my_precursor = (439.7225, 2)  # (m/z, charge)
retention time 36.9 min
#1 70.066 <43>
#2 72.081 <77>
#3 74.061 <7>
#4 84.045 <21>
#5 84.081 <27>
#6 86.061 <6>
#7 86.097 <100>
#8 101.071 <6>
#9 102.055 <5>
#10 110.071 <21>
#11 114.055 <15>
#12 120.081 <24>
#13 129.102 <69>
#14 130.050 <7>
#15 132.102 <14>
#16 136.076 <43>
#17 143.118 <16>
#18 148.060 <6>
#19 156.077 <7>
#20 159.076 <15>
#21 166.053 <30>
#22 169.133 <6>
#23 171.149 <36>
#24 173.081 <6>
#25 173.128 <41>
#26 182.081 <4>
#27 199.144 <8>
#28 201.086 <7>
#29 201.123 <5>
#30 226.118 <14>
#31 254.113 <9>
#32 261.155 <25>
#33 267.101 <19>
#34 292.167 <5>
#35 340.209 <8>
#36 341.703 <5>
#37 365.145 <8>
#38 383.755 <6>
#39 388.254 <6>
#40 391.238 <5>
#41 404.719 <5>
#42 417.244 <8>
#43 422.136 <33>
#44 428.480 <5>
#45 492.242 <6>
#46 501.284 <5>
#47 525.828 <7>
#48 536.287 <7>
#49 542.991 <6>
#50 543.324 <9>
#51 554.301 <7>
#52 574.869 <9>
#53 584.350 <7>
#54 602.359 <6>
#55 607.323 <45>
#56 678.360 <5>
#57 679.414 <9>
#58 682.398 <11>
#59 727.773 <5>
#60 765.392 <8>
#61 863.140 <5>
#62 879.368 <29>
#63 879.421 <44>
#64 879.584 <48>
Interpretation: [Acetyl]-ASAARLTM[Oxidation]
Assignment confidence: 99%
Runners-up: none in contention
Formula: C35H63N11O13S | Mass error: -2.6 ppm | Explained intensity: 25% | From protein: E3 ubiquitin-protein ligase TRIM21 (TRIM21, P19474) | Protein's organism: Homo sapiens | Neutral mass: 877.430 Da | Residues the ladder does not order: R5-L6
Assigned peaks: 166.053 is y1; 267.101 is y2; 536.287 is y4; 607.323 is y5; 678.360 is y6; 765.392 is y7; 114.055 is b1; 201.086 is b2; 102.055 is y1-CH4SO; 543.324 is y5-CH4SO; 254.113 is b3-H2O; 86.061 is a1; 74.061 is immonium T; 86.097 is immonium L/I

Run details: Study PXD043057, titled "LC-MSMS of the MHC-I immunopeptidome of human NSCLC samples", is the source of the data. In terms of species, the sample is from Homo sapiens. Frozen tumor tissue homogenized in CHAPS lysis buffer; MHC I complexes immunoprecipitated with W6/32 antibody beads, acid-eluted, peptides desalted on C18 stage tips; label-free nanoLC-MS/MS (C18, positive mode) on Q Exactive HF or Orbitrap Exploris 480. Sample details: material: lung tumor tissue; clinical group: non-small cell lung carcinoma; extract: MHC class I immunoprecipitation (W6/32), eluted peptides. The spectra come from peptides that were not subjected to protease digestion.